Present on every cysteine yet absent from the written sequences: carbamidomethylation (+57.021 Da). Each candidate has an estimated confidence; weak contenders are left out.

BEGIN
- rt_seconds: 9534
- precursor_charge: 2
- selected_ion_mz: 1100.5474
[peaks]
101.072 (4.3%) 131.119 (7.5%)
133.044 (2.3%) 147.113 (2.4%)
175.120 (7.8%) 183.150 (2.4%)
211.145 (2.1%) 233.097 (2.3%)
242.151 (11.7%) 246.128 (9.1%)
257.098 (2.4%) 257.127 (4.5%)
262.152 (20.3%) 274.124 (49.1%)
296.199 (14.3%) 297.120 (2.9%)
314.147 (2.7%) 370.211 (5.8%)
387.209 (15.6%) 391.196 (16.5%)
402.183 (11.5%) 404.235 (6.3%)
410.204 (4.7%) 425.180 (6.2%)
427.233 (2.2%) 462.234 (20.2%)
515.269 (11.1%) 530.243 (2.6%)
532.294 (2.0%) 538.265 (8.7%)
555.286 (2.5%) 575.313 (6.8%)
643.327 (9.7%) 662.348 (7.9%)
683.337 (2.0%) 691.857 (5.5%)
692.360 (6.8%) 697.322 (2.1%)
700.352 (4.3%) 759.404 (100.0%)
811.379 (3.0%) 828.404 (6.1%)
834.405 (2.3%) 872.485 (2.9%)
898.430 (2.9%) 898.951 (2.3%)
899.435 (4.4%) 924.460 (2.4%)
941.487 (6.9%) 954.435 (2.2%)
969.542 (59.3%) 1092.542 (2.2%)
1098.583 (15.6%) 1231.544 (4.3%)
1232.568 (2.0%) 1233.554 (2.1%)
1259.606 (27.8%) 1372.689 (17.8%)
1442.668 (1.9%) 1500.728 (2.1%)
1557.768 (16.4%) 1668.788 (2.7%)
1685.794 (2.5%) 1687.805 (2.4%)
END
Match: LCLQQGQ[+0.9840]LCEPLPSLAESR 99%
Modifications: deamidation on Q7
Formula: C92H154N26O32S2
Mass error: +6.3 ppm
Share of listed intensity explained: 73%
Bonds covered: 15 of 18
Protein: Nicotinate phosphoribosyltransferase (NAPRT, Q6XQN6)
Position in protein: 476-494
Protein's organism: Homo sapiens
Measured neutral mass: 2199.080 Da
Residues whose order the peaks leave open: L1-C2, Q7-C9
Fragment matches: 175.120 y1; 262.152 y2; 391.196 y3; 462.234 y4; 575.313 y5; 662.348 y6; 759.404 y7; 872.485 y8; 969.542 y9; 1098.583 y10; 1557.768 y14; 274.124 b2; 387.209 b3; 515.269 b4; 643.327 b5; 700.352 b6; 1231.544 b10; 1668.788 y15-NH3; 834.405 y15-H2O 2+; 811.379 b7-H2O; 924.460 b8-H2O; 246.128 a2; 183.150 int(PL-CO); 211.145 int(PL); 242.151 int(LQ); 257.127 int(QQ); 314.147 int(QQG); 370.211 int(LQQ); 402.183 int(CLQ); 427.233 int(LQQG); 530.243 int(CLQQ); 101.072 Q immonium; 133.044 C(cam) immonium

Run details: The biological source of the sample is Homo sapiens. Sample details: method: Q Exactive, LC-MS/MS. The protease here was trypsin. Peptide fragmentation: HCD.